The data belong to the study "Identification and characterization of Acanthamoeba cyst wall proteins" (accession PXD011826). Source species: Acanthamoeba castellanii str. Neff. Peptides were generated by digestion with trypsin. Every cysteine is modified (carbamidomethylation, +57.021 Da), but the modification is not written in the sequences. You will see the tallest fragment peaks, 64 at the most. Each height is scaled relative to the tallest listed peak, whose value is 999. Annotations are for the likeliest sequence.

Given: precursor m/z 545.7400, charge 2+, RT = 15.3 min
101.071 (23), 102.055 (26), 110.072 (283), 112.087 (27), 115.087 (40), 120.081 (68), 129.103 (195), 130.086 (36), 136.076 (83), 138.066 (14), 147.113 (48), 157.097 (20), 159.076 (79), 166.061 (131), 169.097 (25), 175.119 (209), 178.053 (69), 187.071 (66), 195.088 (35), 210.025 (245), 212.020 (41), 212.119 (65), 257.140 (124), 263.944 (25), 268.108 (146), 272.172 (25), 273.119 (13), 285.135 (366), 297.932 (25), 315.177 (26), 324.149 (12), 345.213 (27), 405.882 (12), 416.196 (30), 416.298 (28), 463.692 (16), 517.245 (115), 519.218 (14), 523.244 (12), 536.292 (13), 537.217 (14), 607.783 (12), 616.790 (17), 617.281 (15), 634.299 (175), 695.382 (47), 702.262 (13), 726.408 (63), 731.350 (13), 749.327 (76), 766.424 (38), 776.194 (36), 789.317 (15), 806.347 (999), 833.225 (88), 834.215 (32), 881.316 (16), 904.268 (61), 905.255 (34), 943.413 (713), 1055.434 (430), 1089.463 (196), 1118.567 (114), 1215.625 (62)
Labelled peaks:
  110.072 immonium H
  112.087 immonium R-NH3
  120.081 immonium F
  175.119 y1
  195.088 internal HG
  257.140 a2
  273.119 y2-NH3
  285.135 b2
  324.149 b3-H2O
  463.692 y8-NH3++
  634.299 y5
  702.262 b6
  749.327 y6
  789.317 y7-NH3
  806.347 y7
  943.413 y8
Match: FHGDNMVDR (99%)
Chemical formula: C45H67N15O15S
Monoisotopic mass: 1089.4662 Da
Matched intensity: 51%
Bonds covered: 6 of 8